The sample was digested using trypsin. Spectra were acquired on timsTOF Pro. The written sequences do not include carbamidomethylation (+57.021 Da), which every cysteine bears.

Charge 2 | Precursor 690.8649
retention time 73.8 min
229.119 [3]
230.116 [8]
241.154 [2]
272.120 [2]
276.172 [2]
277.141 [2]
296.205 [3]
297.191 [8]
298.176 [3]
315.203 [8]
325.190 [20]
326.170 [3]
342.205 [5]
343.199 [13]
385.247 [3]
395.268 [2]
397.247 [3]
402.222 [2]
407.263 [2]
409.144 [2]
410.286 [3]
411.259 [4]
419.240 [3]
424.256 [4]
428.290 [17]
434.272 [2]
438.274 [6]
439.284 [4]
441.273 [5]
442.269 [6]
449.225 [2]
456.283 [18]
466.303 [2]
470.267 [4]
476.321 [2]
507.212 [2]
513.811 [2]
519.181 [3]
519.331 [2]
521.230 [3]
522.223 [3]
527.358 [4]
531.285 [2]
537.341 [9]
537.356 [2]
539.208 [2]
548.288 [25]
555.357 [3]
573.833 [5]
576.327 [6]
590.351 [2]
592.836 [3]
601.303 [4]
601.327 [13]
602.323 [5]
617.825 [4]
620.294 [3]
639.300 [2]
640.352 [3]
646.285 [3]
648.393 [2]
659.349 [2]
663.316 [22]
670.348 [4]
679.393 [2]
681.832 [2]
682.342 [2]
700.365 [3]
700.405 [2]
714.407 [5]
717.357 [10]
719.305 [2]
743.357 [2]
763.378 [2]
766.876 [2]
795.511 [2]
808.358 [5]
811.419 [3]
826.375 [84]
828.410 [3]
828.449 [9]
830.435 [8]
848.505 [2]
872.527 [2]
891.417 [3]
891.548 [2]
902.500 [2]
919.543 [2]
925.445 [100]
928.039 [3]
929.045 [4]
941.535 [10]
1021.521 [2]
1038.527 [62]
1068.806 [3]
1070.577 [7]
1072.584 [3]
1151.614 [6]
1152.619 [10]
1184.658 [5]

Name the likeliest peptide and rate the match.
GATLLVYDELMR
Chance of being right: 99%

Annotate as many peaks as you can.
230.116 (b3), 315.203 (a4), 325.190 (b4-H2O), 343.199 (b4), 402.222 (y3-NH3), 419.240 (y3), 428.290 (a5), 438.274 (b5-H2O), 456.283 (b5), 507.212 (int(VYDE)), 527.358 (a6), 537.341 (b6-H2O), 548.288 (y4), 555.357 (b6), 617.825 (y10-H2O 2+), 646.285 (y5-NH3), 663.316 (y5), 682.342 (p-NH3 2+), 700.405 (b7-H2O), 808.358 (y6-H2O), 826.375 (y6), 925.445 (y7), 1021.521 (y8-NH3), 1038.527 (y8), 1151.614 (y9)

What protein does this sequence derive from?
Histone deacetylase domain-containing protein (EDS130_LOCUS12321, A0A814D9H1, Adineta ricciae), residues 432 to 443; number of other genes with the same peptide: 7.